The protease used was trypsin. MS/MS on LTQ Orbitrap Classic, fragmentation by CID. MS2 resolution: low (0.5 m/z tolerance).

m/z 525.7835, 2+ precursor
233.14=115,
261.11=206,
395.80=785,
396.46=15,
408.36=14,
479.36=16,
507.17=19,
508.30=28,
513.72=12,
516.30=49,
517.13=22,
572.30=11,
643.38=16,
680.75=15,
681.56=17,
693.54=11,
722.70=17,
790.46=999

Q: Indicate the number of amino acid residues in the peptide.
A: Residue count: 9.

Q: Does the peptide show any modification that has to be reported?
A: No.

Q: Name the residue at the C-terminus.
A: Lysine [K].

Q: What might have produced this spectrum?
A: FLPDVANFK (0.99)

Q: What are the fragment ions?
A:
ion	m/z
a2	233.14
b2	261.11
y7(2+)	395.80
b6	643.38
y7	790.46

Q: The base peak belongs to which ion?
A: m/z 790.46: y7, the last 7 residues (PDVANFK), charge 1+.

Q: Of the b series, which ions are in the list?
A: b2 and b6.

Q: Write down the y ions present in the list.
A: y7.